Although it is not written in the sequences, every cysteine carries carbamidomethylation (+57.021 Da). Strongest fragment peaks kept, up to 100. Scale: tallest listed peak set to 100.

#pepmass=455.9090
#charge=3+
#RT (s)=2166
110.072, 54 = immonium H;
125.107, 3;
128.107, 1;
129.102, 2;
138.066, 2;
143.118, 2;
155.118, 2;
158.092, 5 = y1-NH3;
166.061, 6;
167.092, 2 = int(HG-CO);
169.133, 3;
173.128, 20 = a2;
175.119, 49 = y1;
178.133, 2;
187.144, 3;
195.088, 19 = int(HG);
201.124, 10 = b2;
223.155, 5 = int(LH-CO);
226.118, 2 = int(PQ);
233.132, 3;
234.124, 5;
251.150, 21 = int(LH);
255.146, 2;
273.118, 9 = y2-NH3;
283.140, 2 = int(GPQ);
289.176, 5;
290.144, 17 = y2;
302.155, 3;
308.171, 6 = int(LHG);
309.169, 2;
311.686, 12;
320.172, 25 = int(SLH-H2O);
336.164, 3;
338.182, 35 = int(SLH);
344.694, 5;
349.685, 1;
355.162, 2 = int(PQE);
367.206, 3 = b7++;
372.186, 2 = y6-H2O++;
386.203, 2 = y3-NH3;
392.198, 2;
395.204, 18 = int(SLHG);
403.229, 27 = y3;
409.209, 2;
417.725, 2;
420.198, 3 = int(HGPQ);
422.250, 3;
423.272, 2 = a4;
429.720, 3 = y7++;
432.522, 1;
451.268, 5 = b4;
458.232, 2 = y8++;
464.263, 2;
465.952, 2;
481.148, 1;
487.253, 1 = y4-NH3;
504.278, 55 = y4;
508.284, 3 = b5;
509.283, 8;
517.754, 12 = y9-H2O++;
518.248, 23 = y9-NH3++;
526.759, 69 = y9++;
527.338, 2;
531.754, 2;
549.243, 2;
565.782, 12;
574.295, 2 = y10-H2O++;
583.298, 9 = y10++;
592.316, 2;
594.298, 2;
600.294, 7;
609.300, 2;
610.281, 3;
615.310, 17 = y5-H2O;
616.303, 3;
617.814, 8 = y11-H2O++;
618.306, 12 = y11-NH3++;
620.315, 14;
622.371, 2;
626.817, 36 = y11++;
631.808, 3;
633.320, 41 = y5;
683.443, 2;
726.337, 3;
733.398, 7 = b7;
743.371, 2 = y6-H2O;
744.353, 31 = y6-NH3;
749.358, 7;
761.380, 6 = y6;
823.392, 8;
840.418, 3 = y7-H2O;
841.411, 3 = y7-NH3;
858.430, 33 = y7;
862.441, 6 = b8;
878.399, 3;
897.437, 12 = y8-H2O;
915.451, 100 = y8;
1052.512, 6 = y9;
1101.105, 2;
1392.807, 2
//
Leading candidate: LSLHGPQETLDR
Confidence: firm
Other possibilities: nothing close
Chemical formula: C58H96N18O20
Calculated mass: 1364.7048 Da
Error: +0.3 ppm
Bonds covered: 11 of 11
Source protein: Malonyl-CoA-acyl carrier protein transacylase, mitochondrial (MCAT, Q8IVS2)
Position in protein: 105-116
Protein's organism: Homo sapiens
Observed mass: 1364.705 Da
Residues the ladder does not order: none

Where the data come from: Species of origin: Homo sapiens. The method of fragmentation was HCD.